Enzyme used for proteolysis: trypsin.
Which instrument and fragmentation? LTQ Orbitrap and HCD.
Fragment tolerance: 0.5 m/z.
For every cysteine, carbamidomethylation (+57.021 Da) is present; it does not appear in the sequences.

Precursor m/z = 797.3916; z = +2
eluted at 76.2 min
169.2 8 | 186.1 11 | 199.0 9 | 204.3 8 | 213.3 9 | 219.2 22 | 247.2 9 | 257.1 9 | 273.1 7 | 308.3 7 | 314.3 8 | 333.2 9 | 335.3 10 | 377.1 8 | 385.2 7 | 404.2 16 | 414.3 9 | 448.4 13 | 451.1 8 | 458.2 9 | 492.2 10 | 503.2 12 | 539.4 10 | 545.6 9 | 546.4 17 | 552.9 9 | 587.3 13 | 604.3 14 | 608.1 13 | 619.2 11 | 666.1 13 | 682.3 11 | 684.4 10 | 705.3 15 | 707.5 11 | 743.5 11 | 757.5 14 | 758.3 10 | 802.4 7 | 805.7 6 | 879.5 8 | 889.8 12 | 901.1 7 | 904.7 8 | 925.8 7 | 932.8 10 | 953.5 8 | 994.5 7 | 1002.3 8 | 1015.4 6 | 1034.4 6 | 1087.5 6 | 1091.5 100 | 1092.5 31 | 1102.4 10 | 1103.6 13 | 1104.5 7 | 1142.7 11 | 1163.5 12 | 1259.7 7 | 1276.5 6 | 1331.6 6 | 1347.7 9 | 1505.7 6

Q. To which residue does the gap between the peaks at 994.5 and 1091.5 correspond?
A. The separation is 97.0, consistent with proline (P) at residue mass 97.1.

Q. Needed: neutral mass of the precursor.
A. M = (m/z − 1.00728) × 2 = 1592.769 Da.

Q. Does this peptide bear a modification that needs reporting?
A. No modifications to list.

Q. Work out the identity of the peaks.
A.
335.3  y3 +GMK
448.4  y4 +I
707.5  y6 +CV
879.5  y8 +TA
994.5  y9 +D
1091.5  y10 +P
546.4  y10²⁺
1276.5  y12 +NA
1347.7  y13 +A
247.2  b2 +VF
503.2  b5 +ANA
1259.7  b12
414.3  b4-H2O
219.2  a2
404.2  a4
1092.5  y10 M+1

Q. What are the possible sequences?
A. VFANAPDTACVIGMK - near certain

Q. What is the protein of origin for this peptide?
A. ATP-dependent 6-phosphofructokinase (pfklb, A0A0R4ID68), residues 698 to 712.